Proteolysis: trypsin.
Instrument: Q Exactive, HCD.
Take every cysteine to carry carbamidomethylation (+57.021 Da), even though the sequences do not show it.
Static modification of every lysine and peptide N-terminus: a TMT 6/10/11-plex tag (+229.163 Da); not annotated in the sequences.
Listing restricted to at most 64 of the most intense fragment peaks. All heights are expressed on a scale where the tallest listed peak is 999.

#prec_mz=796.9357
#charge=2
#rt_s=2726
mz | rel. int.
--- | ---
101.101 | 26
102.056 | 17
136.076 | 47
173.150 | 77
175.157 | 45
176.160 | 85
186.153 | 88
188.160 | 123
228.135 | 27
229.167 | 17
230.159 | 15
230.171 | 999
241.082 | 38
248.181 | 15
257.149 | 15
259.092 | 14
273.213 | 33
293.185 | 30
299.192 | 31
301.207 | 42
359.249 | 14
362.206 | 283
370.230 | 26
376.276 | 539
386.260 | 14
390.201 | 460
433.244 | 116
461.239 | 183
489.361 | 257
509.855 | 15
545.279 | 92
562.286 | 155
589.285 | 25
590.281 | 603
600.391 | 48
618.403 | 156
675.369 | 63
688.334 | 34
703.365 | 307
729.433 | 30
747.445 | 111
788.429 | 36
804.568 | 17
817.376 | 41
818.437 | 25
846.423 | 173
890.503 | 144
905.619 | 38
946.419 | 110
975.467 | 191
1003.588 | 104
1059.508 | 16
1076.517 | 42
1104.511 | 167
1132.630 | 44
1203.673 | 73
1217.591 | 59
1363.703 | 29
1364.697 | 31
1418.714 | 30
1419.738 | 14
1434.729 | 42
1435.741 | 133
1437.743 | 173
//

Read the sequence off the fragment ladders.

Precursor m/z 796.9357, charge 2+, neutral mass 1591.857 Da.

y series | from C-terminus | start H2O + H+ (19.018):
y1 376.276: +357.258 = K(+229.16)
y2 489.361: +113.085 = L/I
y3 618.403: +129.042 = E
y4 747.445: +129.042 = E
y5 890.503: +143.058 = E(+14.02)
y6 1003.588: +113.085 = L/I
y7 1132.630: +129.042 = E
y8 1203.673: +71.043 = A
Subtracting the last y ion from MH+: 389.19 = C(+57.02) with the terminal +229.16

For the b series, read from the N-terminus and start from a proton (1.007):
b1 390.201: +389.194 = C(+57.02) with the terminal +229.16
b2 461.239: +71.038 = A
b3 590.281: +129.042 = E
b4 703.365: +113.084 = L/I
b5 846.423: +143.058 = E(+14.02)
b6 975.467: +129.044 = E
b7 1104.511: +129.044 = E
b8 1217.591: +113.080 = L/I
Subtracting water and the last b ion from MH+: 357.26 = K(+229.16)

Answer: the peptide is CAELE[Methyl]EELK, with calculated mass 1591.853 Da. The mass differences alone cannot distinguish L from I.

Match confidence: 0.90
Matched peaks:
* 376.276 = y1+
* 489.361 = y2+
* 618.403 = y3+
* 747.445 = y4+
* 890.503 = y5+
* 1003.588 = y6+
* 1132.630 = y7+
* 1203.673 = y8+
* 390.201 = b1+
* 461.239 = b2+
* 590.281 = b3+
* 703.365 = b4+
* 846.423 = b5+
* 975.467 = b6+
* 1104.511 = b7+
* 1217.591 = b8+
* 359.249 = y1-NH3+
* 600.391 = y3-H2O+
* 729.433 = y4-H2O+
* 362.206 = a1+
* 433.244 = a2+
* 562.286 = a3+
* 675.369 = a4+
* 1076.517 = a7+
* 241.082 = int EE-H2O
* 257.149 = int LE[Methyl]
* 259.092 = int EE
* 102.056 = imm(E)
* 230.171 = cleaved tag